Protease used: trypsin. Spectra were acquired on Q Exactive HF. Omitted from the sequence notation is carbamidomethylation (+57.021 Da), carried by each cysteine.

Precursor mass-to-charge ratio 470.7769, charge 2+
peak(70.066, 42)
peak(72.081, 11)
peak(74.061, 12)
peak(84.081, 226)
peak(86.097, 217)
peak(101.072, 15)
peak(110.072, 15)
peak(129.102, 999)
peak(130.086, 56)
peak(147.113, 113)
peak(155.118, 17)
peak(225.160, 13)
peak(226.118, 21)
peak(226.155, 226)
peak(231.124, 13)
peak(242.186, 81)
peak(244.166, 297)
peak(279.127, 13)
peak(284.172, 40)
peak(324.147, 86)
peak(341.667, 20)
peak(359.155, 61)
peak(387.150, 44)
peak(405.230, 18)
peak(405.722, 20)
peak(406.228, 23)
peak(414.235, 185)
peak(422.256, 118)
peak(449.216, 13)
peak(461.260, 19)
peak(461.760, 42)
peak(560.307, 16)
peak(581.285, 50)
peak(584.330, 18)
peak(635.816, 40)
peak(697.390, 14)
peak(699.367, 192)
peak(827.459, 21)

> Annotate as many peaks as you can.
* 147.113 = y1 +K
* 244.166 = y2 +P
* 584.330 = y5 +DPK
* 699.367 = y6 +D
* 827.459 = y7 +K
* 414.235 = y7++
* 242.186 = b2 +IK
* 697.390 = b6
* 129.102 = y1-H2O
* 130.086 = y1-NH3
* 226.155 = y2-H2O
* 405.230 = y7-H2O++
* 405.722 = y7-NH3++
* 225.160 = b2-NH3
* 359.155 = int(KDD)
* 70.066 = P immonium
* 84.081 = K-NH3 immonium
* 86.097 = L/I immonium

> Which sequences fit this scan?
IKDDPKPK
Reliability: 99%

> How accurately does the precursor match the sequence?
m/z calculated: 470.7767. Resulting error: +0.3 ppm.

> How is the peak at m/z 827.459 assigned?
For m/z 827.459, the assignment is y7: the last 7 residues (KDDPKPK), charge 1+.

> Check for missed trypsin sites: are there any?
1 left uncut: after K2.